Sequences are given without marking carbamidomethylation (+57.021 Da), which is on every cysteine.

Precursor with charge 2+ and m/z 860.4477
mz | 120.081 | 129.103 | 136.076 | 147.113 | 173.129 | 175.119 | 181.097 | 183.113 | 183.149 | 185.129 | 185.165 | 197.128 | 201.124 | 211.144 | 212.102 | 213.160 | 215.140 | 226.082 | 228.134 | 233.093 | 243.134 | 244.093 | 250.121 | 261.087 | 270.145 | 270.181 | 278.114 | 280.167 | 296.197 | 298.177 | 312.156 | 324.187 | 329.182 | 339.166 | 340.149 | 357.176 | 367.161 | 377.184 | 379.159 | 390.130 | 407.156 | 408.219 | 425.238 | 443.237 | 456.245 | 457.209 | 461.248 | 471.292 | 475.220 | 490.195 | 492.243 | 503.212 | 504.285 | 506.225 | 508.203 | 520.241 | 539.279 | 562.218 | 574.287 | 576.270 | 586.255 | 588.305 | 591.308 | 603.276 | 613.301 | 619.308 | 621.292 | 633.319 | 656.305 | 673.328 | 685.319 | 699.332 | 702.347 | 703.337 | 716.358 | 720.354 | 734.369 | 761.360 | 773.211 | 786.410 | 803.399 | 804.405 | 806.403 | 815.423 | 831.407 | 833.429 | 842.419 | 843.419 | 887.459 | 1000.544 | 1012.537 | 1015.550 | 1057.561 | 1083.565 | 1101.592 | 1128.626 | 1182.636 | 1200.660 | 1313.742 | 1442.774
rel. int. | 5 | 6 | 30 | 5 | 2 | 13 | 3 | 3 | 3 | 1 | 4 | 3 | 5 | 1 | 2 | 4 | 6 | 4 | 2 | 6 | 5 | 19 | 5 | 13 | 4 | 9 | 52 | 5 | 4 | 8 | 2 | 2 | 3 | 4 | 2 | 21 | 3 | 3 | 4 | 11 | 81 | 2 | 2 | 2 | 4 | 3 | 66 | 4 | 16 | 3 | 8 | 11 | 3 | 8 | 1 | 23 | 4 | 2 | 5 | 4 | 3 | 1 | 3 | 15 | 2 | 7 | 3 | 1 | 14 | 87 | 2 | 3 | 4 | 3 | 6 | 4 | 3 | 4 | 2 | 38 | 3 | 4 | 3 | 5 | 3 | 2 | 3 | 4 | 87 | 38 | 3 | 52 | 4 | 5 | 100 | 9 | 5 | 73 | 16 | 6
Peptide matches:
  YNEIVTLTLPDGTQR	firm
PTMs: none
Theoretical neutral mass: 1718.8839 Da
Mass error: -1.8 ppm
Explained intensity: 76%
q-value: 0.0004
Protein's organism: Sordaria macrospora
Measured neutral mass: 1718.881 Da
Residues the ladder does not order: Y1-N2, G12-Q14
Fragment matches:
y1 175.119
y4 461.248
y5 576.270
y6 673.328
y7 786.410
y8 887.459
y9 1000.544
y10 1101.592
y11 1200.660
y12 1313.742
y13 1442.774
b2 278.114
b3 407.156
b4 520.241
b5 619.308
b6 720.354
y4-H2O 443.237
y6-NH3 656.305
b2-NH3 261.087
b3-NH3 390.130
b4-NH3 503.212
b6-H2O 702.347
b6-NH3 703.337
b7-H2O 815.423
a2 250.121
a3 379.159
a4 492.243
internal-VT-CO 173.129
internal-VT-H2O 183.113
internal-LP-CO 183.149
internal-IV-CO 185.165
internal-TL-H2O 197.128
internal-VT 201.124
internal-LP 211.144
internal-IV 213.160
internal-TL 215.140
internal-NE-H2O 226.082
internal-EI 243.134
internal-NE 244.093
internal-NEI-H2O 339.166
internal-NEI 357.176
internal-NEIV 456.245
imm. Y 136.076

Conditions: The sample was sourced from Sordaria macrospora. Conditions of this sample: material: mycelium; medium: Sordaria Westergaard's medium with 50 nM biotin and 40 mg/L arginine; time: 4 days growth; treatment: biotin boost 10 µM, 30 min; extract: biotin affinity purification (Strep-Tactin). Proteolytic enzyme: trypsin. Spectra were acquired on Q Exactive HF. Note that fragments of known charge are reported as if singly charged.